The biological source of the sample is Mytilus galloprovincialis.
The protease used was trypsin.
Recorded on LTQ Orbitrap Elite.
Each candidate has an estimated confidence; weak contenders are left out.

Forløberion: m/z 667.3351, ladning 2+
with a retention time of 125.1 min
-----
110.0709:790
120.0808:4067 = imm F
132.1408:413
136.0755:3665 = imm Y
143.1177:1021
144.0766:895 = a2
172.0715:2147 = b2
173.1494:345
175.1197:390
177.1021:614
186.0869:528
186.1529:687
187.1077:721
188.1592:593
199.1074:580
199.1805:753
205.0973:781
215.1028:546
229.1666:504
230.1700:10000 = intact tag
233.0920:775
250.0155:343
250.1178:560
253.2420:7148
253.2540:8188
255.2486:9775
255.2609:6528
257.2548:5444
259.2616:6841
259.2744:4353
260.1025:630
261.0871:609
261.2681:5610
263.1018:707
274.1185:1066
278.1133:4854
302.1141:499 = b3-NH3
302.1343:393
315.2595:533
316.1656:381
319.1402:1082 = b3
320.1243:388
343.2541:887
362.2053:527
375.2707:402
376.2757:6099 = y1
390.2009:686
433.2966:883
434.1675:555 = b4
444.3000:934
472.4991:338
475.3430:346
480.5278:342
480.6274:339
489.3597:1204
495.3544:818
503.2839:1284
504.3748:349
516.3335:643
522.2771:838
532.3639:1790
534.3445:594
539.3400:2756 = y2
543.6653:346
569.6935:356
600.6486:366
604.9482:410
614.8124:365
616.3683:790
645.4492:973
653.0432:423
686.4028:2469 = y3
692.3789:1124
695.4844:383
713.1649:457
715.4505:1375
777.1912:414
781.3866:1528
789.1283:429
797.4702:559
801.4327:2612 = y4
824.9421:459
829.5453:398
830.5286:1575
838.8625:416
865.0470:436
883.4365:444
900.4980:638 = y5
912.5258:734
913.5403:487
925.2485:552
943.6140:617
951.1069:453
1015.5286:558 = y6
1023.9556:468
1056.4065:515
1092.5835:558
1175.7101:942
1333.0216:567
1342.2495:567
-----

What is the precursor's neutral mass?
It comes to 1332.656 Da, via (m/z − 1.00728) × 2.

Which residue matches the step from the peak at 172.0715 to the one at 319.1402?
gap=147.0687; residue=phenylalanine (F); residue mass=147.0684

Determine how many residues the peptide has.
The peptide is 9 residues long.

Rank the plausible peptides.
NGFDVDFYK[TMT6plex]
Probability correct: 0.99